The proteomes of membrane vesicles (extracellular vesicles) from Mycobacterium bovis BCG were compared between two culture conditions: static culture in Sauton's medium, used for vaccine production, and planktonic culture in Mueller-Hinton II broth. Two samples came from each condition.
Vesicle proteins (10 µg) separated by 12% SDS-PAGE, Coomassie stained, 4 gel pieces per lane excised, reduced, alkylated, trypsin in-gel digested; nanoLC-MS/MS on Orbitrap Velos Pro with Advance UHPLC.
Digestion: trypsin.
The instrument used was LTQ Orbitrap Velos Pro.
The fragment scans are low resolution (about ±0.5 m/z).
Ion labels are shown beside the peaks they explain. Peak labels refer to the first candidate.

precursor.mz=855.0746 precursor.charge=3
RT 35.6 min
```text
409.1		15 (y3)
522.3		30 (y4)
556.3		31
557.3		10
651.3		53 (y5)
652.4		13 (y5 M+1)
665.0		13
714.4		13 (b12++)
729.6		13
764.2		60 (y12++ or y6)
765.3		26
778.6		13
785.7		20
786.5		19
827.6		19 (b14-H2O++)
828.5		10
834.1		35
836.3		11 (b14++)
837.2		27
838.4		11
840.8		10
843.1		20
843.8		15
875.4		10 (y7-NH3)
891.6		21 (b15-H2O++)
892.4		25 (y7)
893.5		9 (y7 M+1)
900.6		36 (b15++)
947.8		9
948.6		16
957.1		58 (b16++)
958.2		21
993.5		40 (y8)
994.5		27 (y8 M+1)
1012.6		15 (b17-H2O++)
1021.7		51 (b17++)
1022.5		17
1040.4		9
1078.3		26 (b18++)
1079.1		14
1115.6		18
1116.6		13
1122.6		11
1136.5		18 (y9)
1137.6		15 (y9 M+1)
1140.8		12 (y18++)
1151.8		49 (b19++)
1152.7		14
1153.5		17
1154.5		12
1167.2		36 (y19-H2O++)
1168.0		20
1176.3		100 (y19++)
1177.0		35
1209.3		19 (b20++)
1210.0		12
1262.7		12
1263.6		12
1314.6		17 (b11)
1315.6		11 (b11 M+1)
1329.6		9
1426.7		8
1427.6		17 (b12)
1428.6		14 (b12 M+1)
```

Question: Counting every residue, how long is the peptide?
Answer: Peptide length = 21 residues.

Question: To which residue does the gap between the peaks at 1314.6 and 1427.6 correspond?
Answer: The spacing of 113.0 matches leucine or isoleucine (L/I), whose residue mass is 113.1.

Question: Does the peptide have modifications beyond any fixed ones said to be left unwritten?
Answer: Yes. Reportable: methylation on E13 and oxidation on M19.

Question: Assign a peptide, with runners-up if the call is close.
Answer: IVADEEEHIDYLE(+14.02)TQLELM(+15.99)DK
ID confidence: highly likely, 90%

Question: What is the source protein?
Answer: Bacterioferritin BfrA (bfr, P9WPQ9), residues 123 to 143.

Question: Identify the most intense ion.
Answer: m/z 1176.3 = y19++; the last 19 residues (ADEEEHIDYLETQLELMDK), charge 2+.

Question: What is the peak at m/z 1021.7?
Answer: m/z 1021.7 corresponds to b17++, i.e. the first 17 residues (IVADEEEHIDYLETQLE), charge 2+.